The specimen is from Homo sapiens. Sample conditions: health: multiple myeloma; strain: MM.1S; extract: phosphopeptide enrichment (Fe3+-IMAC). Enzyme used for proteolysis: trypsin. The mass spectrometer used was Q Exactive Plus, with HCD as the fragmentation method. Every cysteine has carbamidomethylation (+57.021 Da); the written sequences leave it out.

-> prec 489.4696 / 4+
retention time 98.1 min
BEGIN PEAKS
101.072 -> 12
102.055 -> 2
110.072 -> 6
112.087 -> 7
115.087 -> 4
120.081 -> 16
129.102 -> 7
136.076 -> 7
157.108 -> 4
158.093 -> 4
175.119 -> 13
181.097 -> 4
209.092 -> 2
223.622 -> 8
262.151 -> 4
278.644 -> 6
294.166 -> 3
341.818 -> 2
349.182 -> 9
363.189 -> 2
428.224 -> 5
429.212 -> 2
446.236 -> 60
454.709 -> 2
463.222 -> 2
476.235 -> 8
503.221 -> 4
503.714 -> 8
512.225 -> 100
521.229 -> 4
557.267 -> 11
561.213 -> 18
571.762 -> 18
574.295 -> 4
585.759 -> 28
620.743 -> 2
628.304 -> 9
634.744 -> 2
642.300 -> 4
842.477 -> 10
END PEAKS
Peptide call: RHS(ph)MREEDFIQPSSR
Probability: 99%
PTMs: phosphorylation on S3
Monoisotopic mass: 1953.8517 Da
Explained intensity: 79%
Bonds covered: 8 of 14
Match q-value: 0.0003
Protein: Protein-tyrosine kinase 2-beta (PTK2B, Q14289)
Residues: 776-790
Protein's organism: Homo sapiens
Stretches of unproven order: R1-H2, S3-D8
Peak labels: 101.072: immonium Q | 102.055: immonium E | 110.072: immonium H | 112.087: immonium R-NH3 | 120.081: immonium F | 157.108: y1-H2O | 158.093: y1-NH3 | 175.119: y1 | 223.622: y4++ | 262.151: y2 | 278.644: y5-H2O++ | 294.166: b2 | 349.182: y3 | 363.189: b3-H3PO4 | 428.224: y4-H2O | 429.212: y4-NH3 | 446.236: y4 | 454.709: b7-H3PO4++ | 512.225: b8-H3PO4++ | 557.267: y5-NH3 | 561.213: b8++ | 574.295: y5 | 585.759: b9-H3PO4++ | 634.744: b9++ | 642.300: b10-H3PO4++